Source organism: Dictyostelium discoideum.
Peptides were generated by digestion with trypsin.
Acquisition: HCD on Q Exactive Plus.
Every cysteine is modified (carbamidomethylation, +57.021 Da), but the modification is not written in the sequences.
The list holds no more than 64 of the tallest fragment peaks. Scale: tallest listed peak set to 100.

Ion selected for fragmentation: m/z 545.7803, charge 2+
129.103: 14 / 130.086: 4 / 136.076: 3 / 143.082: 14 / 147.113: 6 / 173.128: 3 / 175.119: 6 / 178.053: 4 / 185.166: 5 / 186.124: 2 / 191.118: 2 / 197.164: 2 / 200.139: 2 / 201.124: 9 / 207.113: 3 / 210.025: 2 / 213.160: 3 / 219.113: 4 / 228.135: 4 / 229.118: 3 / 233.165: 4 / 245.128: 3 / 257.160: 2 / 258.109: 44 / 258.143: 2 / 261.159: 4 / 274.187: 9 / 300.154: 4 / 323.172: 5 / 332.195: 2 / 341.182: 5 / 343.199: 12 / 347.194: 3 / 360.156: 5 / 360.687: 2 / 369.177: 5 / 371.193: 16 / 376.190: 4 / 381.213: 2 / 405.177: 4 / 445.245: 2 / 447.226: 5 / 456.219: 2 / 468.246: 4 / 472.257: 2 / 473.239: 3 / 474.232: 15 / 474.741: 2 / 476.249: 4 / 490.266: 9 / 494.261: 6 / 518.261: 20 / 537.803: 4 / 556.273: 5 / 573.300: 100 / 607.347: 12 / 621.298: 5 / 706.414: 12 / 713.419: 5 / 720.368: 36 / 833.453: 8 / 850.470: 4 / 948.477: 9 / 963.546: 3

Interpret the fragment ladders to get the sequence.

Neutral mass 1089.546 Da (precursor m/z 545.7803, 2+).

We read the y series from the C-terminus, starting from water plus a proton (19.018):
y2 274.187: +255.169 = perhaps R + V (order unknown)
y4 476.249: +202.062 = perhaps A + M, or D + S (order unknown)
y5 573.300: +97.051 = P
y6 720.368: +147.068 = F
y7 833.453: +113.085 = L/I
y8 948.477: +115.024 = D
Last y -> MH+ (whole peptide): 142.08 = a mass that would fit A + A

b series, read from the N-terminus, starting from a proton (1.007):
b2 143.082: +142.075 = a mass that would fit A + A
b3 258.109: +115.027 = D
b4 371.193: +113.084 = L/I
b5 518.261: +147.068 = F

From these steps alone: [142.075 Da]DLFP[202.062 Da][255.169 Da]. Leu and Ile weigh the same, so both are written L.

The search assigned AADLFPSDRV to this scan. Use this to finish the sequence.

142.075: AA, 142.074 by calculation
202.062: SD, 202.059 by calculation
255.169: RV, 255.170 by calculation
The whole peptide comes to 1089.545 Da, against 1089.546 measured.

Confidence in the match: confident, 99%
Peak identities: {"573.300": "y5", "258.109": "b3", "720.368": "y6", "518.261": "b5", "371.193": "b4", "143.082": "b2", "343.199": "a4", "948.477": "y8", "490.266": "a5", "274.187": "y2", "201.124": "DL-CO internal", "833.453": "y7", "447.226": "ADLF internal", "556.273": "y5-NH3", "261.159": "LF internal", "233.165": "LF-CO internal", "300.154": "ADL internal", "376.190": "DLF internal", "476.249": "y4", "229.118": "DL internal", "473.239": "DLFP internal", "245.128": "FP internal", "456.219": "PSDR internal", "445.245": "LFPS internal", "360.687": "y6^2", "257.160": "y2-NH3", "474.741": "y8^2"}